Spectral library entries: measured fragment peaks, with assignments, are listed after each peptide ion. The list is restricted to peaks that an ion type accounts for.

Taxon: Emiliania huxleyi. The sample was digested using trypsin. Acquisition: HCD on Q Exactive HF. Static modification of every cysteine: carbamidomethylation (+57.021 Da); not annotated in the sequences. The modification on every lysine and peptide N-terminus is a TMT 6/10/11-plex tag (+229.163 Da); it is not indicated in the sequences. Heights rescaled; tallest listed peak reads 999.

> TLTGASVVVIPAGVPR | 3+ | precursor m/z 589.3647
<pre>
112.087:36 = immonium R-NH3
158.093:98 = y1-NH3
175.119:255 = y1
226.119:284 = int. PAG
230.171:991 = tag ion
255.145:392 = y2-NH3
272.172:216 = y2
298.680:231 = y6²⁺
325.187:165 = int. PAGV
331.218:97 = b1
426.291:46 = b2-H2O
428.262:227 = y4
444.302:112 = b2
499.299:230 = y5
545.350:142 = b3
579.325:30 = y6-NH3
584.361:35 = b4-H2O
596.352:999 = y6
602.372:200 = b4
645.414:51 = a5
673.409:159 = b5
709.437:87 = y7
742.430:511 = b6-H2O
760.441:256 = b6
808.504:103 = y8
841.499:129 = b7-H2O
859.509:210 = b7
907.573:35 = y9
958.579:111 = b8
</pre>
P(correct): 0.99

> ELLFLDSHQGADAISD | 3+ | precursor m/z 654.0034
<pre>
102.055:170 = immonium E
110.072:594 = immonium H
116.035:95 = y1-H2O
120.081:299 = immonium F
134.045:602 = y1
203.066:329 = y2-H2O
221.077:999 = y2
230.170:863 = tag ion
331.218:90 = a1
359.213:240 = b1
472.297:247 = b2
585.381:356 = b3
656.859:58 = b9²⁺
732.450:167 = b4
778.403:78 = b12²⁺
845.533:66 = b5
960.561:263 = b6
1029.583:67 = b7-H2O
1047.593:96 = b7
</pre>
P(correct): 0.99